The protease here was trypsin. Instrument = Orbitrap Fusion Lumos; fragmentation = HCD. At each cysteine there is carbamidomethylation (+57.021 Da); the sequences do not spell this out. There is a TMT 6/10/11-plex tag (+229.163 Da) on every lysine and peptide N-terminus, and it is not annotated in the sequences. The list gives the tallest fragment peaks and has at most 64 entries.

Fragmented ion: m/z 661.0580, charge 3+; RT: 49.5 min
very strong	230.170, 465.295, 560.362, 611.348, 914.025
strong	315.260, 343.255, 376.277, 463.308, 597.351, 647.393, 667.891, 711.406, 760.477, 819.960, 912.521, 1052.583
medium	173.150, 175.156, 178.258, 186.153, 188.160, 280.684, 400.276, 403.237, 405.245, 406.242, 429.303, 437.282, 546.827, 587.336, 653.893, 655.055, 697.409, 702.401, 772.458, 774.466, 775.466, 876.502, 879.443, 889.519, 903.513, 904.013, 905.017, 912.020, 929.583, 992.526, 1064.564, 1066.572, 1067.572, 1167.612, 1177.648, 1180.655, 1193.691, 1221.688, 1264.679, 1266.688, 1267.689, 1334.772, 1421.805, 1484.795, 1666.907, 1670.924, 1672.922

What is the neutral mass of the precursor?
1980.152 Da, found by subtracting 1.00728 from the m/z and multiplying the difference by 3.

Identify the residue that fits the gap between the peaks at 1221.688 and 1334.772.
Here the gap is 113.084, a match for leucine or isoleucine (L/I) with its residue mass of 113.084.

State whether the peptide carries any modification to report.
No modification to report.

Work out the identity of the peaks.
376.277  y1
463.308  y2
560.362  y3
280.684  y3^2
647.393  y4
760.477  y5
889.519  y6
1052.583  y7
1167.612  y8
819.960  y11^2
343.255  b1
400.276  b2
929.583  b5
465.295  b5^2
546.827  b6^2
1221.688  b7
611.348  b7^2
1334.772  b8
667.891  b8^2
1421.805  b9
711.406  b9^2
702.401  b9-18^2
315.260  a1
429.303  a3
1193.691  a7
655.055  p-18^3
587.336  int. GGKD
230.170  tag ion

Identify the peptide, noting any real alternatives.
LGGKDYELSPSK, secure, 99%

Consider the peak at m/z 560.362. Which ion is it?
The ion y3 accounts for m/z 560.362: the last 3 residues (PSK), charge 1+.

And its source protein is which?
Cathepsin D (Ctsd, G3I4W7), residues 338 to 349.

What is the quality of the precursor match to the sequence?
Computed m/z 661.0573, giving +1.1 ppm error.

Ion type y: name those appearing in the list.
y1, y2, y3, y4, y5, y6, y7, y8 and y11.